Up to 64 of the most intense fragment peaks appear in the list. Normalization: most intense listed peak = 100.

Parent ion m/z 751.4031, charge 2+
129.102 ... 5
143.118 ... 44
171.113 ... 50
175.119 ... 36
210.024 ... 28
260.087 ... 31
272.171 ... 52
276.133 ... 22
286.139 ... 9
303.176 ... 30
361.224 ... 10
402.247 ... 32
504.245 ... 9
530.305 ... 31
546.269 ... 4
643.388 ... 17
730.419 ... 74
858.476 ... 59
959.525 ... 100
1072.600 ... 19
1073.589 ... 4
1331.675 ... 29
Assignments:
y1: 175.12
y2: 303.18
y3: 402.25
y4: 530.31
y5: 643.39
y6: 730.42
y7: 858.48
y8: 959.53
y9: 1072.60
y12: 1331.68
b2: 171.11
a2: 143.12
int SGD: 260.09
int GDL: 286.14
Rank 1: VASGDLTQSLQVQR
Est. probability: 0.99
Also possible: none close
Mods: none | Formula: C62H108N20O23 | Matched intensity: 81% | Backbone bonds with an ion: 10 of 13 | Protein: Methyl-accepting chemotaxis protein McpQ (mcpQ, Q88D09) | Residues: 325-338 | Stretches of unproven order: V1-A2, S3-D5

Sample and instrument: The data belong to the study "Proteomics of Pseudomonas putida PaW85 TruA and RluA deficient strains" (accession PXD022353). organism=Pseudomonas putida KT2440. Enzyme: trypsin. Acquired on LTQ Orbitrap XL.